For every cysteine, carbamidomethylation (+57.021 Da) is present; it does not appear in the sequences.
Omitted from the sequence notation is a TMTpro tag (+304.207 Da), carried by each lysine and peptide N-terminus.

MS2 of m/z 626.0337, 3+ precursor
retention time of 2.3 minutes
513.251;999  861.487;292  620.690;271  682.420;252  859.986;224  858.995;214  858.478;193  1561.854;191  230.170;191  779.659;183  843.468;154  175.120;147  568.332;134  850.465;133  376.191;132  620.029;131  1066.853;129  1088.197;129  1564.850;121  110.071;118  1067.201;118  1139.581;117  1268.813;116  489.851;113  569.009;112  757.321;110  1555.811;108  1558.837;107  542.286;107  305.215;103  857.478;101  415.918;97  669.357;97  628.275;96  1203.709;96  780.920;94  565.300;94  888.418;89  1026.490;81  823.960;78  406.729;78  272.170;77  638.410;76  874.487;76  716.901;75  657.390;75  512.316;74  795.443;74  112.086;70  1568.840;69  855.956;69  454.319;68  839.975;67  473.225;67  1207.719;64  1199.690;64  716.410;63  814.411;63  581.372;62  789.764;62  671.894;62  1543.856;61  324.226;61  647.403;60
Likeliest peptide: KLGVIEDHSNR, 0.99
Elemental formula: C69[13C]14H140N20[15N]4O24
Monoisotopic mass: 1875.0823 Da
Error: -1.6 ppm
Bond coverage: 8 of 10
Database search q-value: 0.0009
Neutral mass: 1875.079 Da
Peak assignments:
110.07,imm. H
112.09,imm. R-17
175.12,y1
305.22,cleaved tag
376.19,y3
454.32,b3^2
513.25,y4
620.03,prec-18^3
628.28,y5
682.42,b7^2
757.32,y6
1026.49,y9
1139.58,y10

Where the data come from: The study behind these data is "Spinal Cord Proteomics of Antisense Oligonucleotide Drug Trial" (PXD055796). Source species: Homo sapiens. Protease for the digest: trypsin. How were the spectra acquired? On Orbitrap Astral, using HCD.